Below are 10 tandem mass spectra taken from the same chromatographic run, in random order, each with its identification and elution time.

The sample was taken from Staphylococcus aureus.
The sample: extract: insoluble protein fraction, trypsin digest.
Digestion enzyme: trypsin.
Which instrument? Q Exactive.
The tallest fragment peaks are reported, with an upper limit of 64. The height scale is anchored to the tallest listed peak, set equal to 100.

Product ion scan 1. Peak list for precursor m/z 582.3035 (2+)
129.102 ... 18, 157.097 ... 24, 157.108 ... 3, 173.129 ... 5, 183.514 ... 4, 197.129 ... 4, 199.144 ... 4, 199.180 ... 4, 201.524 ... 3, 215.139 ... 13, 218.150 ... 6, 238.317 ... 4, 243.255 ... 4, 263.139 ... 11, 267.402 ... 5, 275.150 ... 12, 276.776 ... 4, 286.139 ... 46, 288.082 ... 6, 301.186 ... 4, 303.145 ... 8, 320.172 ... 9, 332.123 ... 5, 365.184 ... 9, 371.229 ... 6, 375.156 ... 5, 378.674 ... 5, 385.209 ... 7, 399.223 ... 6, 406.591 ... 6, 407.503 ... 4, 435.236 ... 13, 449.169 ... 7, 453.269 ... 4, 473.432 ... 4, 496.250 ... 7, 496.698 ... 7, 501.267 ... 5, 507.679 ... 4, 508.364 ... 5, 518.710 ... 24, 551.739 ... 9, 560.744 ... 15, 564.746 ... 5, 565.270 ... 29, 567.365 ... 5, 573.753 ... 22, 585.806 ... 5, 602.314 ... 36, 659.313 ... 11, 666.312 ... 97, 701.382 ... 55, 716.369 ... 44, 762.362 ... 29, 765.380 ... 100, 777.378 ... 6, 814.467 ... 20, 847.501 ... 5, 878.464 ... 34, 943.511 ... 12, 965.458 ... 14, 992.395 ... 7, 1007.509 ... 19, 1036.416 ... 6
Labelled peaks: y2 (218.150), y3 (365.184), y5 (565.270), y6 (666.312), y7 (765.380), y8 (878.464), y9 (1007.509), b2 (157.097), b3 (286.139), b4 (399.223), y3-CH4SO (301.186), y5-CH4SO (501.267), y6-CH4SO (602.314), y7-CH4SO (701.382), y8-CH4SO (814.467), y9-CH4SO (943.511), a2 (129.102), a4 (371.229), TEAM(+15.99) internal (449.169)
Proposed peptide: GVEIVTEAM(+15.99)AK
Confidence: near certain
tR = 32.8 min

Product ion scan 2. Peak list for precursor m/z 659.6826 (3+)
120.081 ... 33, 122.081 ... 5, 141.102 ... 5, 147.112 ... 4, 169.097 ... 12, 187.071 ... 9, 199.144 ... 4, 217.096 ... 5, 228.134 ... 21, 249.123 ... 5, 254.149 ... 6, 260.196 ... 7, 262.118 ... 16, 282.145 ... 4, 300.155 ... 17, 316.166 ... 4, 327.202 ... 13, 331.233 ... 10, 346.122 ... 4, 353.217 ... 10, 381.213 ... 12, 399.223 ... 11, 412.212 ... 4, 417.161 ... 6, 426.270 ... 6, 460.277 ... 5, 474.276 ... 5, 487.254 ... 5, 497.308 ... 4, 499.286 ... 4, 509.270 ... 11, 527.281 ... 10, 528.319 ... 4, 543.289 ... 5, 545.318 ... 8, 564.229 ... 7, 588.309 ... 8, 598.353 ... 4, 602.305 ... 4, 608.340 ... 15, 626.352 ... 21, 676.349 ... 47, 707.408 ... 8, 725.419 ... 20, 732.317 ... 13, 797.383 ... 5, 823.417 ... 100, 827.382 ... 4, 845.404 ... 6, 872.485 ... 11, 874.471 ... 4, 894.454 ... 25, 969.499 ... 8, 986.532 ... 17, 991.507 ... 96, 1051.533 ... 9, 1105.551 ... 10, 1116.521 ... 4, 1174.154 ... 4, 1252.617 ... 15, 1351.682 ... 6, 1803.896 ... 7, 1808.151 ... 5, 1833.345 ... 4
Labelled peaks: y1 (147.112), y2 (260.196), y3 (331.233), y4 (460.277), y6 (676.349), y7 (823.417), y7^2 (412.212), y8 (894.454), y9 (991.507), y10 (1105.551), y11 (1252.617), y12 (1351.682), b2 (187.071), b3 (300.155), b4 (399.223), b5 (527.281), b6 (626.352), b7 (725.419), b8 (872.485), b9 (986.532), y9-H2O^2 (487.254), b3-H2O (282.145), b4-H2O (381.213), b5-H2O (509.270), b6-H2O (608.340), b7-H2O (707.408), b9-NH3 (969.499), a5 (499.286), a6 (598.353), PA-CO internal (141.102), PA internal (169.097), VV internal (199.144), VQ internal (228.134), FN internal (262.118), PAF internal (316.166), VQV internal (327.202), SEE internal (346.122), SEEA internal (417.161), VQVV internal (426.270), immonium F (120.081)
Proposed peptide: EGIVQVVFNPAFSEEALK
Confidence: near certain
tR = 77.1 min

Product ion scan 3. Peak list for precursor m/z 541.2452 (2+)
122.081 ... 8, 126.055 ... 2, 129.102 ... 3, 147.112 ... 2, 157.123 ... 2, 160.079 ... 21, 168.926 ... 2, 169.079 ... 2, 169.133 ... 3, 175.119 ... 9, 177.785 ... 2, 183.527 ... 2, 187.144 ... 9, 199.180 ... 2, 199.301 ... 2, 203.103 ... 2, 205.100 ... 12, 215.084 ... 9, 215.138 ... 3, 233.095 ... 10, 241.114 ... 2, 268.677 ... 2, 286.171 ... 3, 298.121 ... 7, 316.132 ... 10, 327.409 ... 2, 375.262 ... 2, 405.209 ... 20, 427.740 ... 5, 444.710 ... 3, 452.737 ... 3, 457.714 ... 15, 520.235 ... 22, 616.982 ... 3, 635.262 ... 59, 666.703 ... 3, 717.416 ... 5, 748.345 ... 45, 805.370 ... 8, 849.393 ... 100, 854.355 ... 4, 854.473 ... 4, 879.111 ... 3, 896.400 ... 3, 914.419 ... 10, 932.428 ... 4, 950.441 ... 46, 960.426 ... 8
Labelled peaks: y1 (175.119), y3 (405.209), y4 (520.235), y5 (635.262), y6 (748.345), y7 (849.393), y8 (950.441), b2 (233.095), y8-H2O (932.428), b2-H2O (215.084), b3-H2O (316.132), a2 (205.100), TL-CO internal (187.144), TT internal (203.103), TL internal (215.138)
Proposed peptide: MTTLDDTER
Confidence: near certain
tR = 22.4 min

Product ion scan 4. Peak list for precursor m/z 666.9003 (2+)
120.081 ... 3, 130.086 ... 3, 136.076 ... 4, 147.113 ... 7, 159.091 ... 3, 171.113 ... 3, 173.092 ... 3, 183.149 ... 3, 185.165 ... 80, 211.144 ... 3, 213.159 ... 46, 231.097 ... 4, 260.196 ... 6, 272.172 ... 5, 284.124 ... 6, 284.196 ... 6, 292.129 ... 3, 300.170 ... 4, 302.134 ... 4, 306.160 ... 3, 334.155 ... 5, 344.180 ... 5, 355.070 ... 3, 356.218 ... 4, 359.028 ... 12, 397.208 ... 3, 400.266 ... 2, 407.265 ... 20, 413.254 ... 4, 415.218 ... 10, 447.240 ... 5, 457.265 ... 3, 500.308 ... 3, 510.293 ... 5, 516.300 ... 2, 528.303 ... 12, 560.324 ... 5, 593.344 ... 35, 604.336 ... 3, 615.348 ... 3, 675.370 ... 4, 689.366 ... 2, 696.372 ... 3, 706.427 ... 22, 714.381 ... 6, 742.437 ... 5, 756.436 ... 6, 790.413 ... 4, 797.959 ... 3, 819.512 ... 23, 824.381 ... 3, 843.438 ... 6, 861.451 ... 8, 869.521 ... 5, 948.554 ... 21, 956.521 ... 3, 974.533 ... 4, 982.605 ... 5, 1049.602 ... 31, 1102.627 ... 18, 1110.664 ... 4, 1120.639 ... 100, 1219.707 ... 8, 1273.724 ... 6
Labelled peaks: y1 (147.113), y2 (260.196), y3 (407.265), y4 (593.344), y5 (706.427), y6 (819.512), y7 (948.554), y8 (1049.602), y9 (1120.639), y10 (1219.707), b2 (213.159), b3 (284.196), y1-NH3 (130.086), y8-H2O^2 (516.300), y9-H2O (1102.627), a2 (185.165), VA internal (171.113), AT internal (173.092), TE internal (231.097), ATE-H2O internal (284.124), LW internal (300.170), ATE internal (302.134), WF-CO internal (306.160), WF internal (334.155), TEL internal (344.180), ELL internal (356.218), LLW internal (413.254), ATEL internal (415.218), LWF internal (447.240), TELL internal (457.265), LLWF internal (560.324), immonium F (120.081), immonium W (159.091)
Proposed peptide: LVATELLWFIK
Confidence: near certain
tR = 89.8 min

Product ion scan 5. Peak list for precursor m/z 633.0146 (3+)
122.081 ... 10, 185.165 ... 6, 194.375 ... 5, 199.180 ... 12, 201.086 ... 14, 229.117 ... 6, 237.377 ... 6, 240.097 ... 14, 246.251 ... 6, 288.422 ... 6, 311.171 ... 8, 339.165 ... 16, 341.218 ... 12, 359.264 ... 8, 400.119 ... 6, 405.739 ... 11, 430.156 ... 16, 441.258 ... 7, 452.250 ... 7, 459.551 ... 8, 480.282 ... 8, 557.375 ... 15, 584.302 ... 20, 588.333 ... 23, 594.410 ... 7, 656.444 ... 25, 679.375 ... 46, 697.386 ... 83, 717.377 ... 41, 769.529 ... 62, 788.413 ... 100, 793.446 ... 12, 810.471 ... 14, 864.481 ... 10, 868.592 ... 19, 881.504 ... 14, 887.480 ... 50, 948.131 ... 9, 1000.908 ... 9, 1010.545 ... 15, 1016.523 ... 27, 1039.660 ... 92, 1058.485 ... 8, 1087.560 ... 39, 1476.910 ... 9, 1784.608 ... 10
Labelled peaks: y3 (359.264), y5 (588.333), y6 (717.377), y7 (788.413), y8 (887.480), y9 (1016.523), y10 (1087.560), b5 (584.302), b6 (697.386), b7 (810.471), b8 (881.504), b9 (1010.545), b2-H2O (240.097), b3-H2O (339.165), b4-H2O (452.250), b6-H2O (679.375), b7-NH3 (793.446), b8-NH3 (864.481), AE internal (201.086), EV internal (229.117), QVL internal (341.218), AEND internal (430.156)
Proposed peptide: EQVLNLLAEVAENDIVK
Confidence: near certain
tR = 89.0 min

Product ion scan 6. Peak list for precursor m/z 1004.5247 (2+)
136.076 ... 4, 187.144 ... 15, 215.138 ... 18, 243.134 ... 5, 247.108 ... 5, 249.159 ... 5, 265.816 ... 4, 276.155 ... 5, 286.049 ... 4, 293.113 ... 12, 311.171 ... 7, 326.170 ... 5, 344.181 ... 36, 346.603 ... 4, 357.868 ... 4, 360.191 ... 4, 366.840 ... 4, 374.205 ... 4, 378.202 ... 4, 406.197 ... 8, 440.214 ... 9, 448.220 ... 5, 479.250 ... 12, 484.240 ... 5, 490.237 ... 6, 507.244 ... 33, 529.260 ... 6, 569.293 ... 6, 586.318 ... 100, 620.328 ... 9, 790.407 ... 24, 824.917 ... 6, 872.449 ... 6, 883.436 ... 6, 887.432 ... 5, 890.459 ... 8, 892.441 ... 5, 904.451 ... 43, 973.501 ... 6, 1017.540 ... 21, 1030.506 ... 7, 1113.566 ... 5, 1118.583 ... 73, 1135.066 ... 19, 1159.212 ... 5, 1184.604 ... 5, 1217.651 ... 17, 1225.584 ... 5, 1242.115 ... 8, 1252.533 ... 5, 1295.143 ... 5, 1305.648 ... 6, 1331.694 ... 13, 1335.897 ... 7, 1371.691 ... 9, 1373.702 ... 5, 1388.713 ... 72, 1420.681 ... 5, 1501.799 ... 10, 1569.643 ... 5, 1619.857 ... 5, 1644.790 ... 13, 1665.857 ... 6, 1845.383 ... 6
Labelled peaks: y2 (276.155), y5 (586.318), y7 (790.407), y8 (904.451), y9 (1017.540), y10 (1118.583), y11 (1217.651), y12 (1331.694), y13 (1388.713), y14 (1501.799), b2 (215.138), b3 (344.181), b4 (507.244), b5 (620.328), b8 (890.459), y5-NH3 (569.293), y8-NH3 (887.432), y13-NH3 (1371.691), b3-H2O (326.170), b8-H2O (872.449), b9-H2O (973.501), a2 (187.144), a4 (479.250), LE internal (243.134), EY internal (293.113), PNV internal (311.171), LEY internal (406.197), PNVE internal (440.214), YIGN internal (448.220), immonium Y (136.076)
Proposed peptide: TLEYIGNVTINGFPNVEK
Confidence: near certain
tR = 66.1 min

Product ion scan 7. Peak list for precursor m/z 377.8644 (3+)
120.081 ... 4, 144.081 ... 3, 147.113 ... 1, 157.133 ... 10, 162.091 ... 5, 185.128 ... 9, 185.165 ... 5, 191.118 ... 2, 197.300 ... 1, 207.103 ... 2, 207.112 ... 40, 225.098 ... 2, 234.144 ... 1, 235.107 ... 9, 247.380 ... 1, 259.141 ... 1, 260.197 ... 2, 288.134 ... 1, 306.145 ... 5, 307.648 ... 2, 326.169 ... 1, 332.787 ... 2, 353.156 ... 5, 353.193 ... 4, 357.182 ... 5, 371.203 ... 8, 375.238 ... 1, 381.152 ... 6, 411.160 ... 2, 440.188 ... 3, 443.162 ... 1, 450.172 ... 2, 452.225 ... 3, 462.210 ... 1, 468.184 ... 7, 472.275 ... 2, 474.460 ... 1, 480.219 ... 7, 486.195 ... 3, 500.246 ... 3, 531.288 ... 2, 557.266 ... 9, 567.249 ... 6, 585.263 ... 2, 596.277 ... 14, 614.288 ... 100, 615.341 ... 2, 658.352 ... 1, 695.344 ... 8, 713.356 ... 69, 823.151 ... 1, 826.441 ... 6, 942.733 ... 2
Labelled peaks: y1 (147.113), y2 (234.144), y3 (371.203), y4 (500.246), y5 (557.266), y6 (614.288), y6^2 (307.648), y7 (713.356), y7^2 (357.182), y8 (826.441), b2 (235.107), b3 (306.145), y3-H2O (353.193), y6-H2O (596.277), y7-H2O (695.344), b3-H2O (288.134), a2 (207.112), AL-CO internal (157.133), AL internal (185.128), HS internal (225.098), GGEH internal (381.152), GEHS internal (411.160), immonium F (120.081)
Proposed peptide: SFALVGGEHSK
Confidence: near certain
tR = 30.1 min

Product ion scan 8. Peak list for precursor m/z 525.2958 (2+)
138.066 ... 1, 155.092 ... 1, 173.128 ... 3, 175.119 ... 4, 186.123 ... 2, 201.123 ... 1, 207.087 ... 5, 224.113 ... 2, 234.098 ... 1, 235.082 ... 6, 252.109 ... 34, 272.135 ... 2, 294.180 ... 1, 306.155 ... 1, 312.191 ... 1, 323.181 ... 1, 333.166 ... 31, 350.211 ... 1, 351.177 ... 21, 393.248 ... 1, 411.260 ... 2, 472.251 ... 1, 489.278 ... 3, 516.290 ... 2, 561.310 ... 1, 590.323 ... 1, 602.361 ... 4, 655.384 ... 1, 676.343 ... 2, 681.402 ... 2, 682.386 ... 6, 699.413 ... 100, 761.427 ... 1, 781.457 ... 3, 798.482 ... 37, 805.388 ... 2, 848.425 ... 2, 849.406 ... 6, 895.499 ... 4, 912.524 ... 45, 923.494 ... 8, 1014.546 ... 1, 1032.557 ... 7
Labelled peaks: y1 (175.119), y4 (489.278), y5 (602.361), y6 (699.413), y6^2 (350.211), y7 (798.482), y8 (912.524), b2 (252.109), b3 (351.177), b5 (561.310), b7 (761.427), y2-NH3 (272.135), y4-NH3 (472.251), y6-H2O (681.402), y6-NH3 (682.386), y7-NH3 (781.457), y8-NH3 (895.499), b2-H2O (234.098), b2-NH3 (235.082), b3-H2O (333.166), a2 (224.113), a3 (323.181), prec-H2O^2 (516.290), TV-CO internal (173.128), TV internal (201.123), PIT-H2O internal (294.180), PIT internal (312.191), VPIT internal (411.260)
Proposed peptide: HNVPITVNR
Confidence: near certain
tR = 21.9 min

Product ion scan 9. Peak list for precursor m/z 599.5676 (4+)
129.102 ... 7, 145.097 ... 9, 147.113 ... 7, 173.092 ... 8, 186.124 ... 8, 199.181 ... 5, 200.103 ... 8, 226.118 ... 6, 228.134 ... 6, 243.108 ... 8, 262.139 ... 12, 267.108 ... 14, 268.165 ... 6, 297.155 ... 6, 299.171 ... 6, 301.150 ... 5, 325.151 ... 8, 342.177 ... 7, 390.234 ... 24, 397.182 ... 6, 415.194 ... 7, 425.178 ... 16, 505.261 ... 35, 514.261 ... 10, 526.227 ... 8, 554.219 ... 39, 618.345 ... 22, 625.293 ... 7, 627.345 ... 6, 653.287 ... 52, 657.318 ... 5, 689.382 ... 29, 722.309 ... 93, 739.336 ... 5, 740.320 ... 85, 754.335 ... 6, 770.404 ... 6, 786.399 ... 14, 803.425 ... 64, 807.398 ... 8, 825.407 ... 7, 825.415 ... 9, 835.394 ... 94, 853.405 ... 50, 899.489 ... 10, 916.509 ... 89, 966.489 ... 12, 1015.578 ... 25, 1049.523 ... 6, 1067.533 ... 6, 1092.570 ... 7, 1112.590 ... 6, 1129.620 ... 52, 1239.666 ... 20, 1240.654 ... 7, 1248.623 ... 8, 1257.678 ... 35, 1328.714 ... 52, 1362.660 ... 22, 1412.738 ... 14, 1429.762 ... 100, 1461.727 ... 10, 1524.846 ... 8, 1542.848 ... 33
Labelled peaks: y1 (147.113), y2 (262.139), y3 (390.234), y4 (505.261), y5 (618.345), y6 (689.382), y7 (803.425), y8 (916.509), y9 (1015.578), y10 (1129.620), y11 (1257.678), y12 (1328.714), y13 (1429.762), y14 (1542.848), b4 (425.178), b5 (554.219), b6 (653.287), b7 (740.320), b8 (853.405), b9 (966.489), b10 (1067.533), y1-H2O (129.102), y7-NH3 (786.399), y8-NH3 (899.489), y10-NH3 (1112.590), y11-H2O (1239.666), y11-NH3 (1240.654), y13-NH3 (1412.738), y14-H2O (1524.846), b7-H2O (722.309), b8-H2O (835.394), b10-H2O (1049.523), b12-H2O (1248.623), b13-H2O (1362.660), b14-H2O (1461.727), a4 (397.182), a5 (526.227), a6 (625.293), a8 (825.407), TA-CO internal (145.097), TA internal (173.092), AQ internal (200.103), LN internal (228.134), QN internal (243.108), EH internal (267.108), LNA internal (299.171), TAQ internal (301.150), QNV internal (342.177), TAQN internal (415.194)
Proposed peptide: SAEHEVSILTAQNVLNAIDKDK
Confidence: near certain
tR = 64.5 min

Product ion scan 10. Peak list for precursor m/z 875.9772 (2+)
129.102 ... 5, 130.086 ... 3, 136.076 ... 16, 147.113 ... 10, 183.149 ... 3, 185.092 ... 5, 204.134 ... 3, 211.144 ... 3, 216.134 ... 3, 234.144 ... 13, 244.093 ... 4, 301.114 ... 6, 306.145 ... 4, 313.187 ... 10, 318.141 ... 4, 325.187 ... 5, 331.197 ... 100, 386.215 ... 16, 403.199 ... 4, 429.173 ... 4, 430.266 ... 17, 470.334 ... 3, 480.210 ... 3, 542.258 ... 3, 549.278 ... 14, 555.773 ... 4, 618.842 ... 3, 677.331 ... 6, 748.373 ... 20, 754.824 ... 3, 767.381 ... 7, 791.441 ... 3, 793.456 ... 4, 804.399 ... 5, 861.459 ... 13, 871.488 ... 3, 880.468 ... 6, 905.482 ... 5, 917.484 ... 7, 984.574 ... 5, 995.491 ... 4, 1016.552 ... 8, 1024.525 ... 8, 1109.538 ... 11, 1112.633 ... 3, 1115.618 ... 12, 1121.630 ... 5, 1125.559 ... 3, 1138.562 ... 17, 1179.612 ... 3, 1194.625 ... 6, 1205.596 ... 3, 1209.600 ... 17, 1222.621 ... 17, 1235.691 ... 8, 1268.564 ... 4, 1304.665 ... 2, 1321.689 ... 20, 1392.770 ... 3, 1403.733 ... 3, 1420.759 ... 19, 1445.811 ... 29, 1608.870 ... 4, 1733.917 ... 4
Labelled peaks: y1 (147.113), y2 (234.144), y3 (331.197), y4 (430.266), y8 (871.488), y9 (984.574), y10 (1121.630), y13 (1445.811), y14 (1608.870), b3 (306.145), b4 (403.199), b7 (767.381), b8 (880.468), b9 (995.491), b10 (1109.538), b11 (1222.621), b12 (1321.689), b13 (1420.759), y1-H2O (129.102), y1-NH3 (130.086), y2-H2O (216.134), y3-H2O (313.187), b11-NH3 (1205.596), b12-NH3 (1304.665), b13-NH3 (1403.733), a11 (1194.625), a13 (1392.770), PI-CO internal (183.149), PS internal (185.092), PI internal (211.144), PIN internal (325.187), immonium Y (136.076)
Proposed peptide: AAYPINHIDNIVVPSK
Confidence: near certain
tR = 49.6 min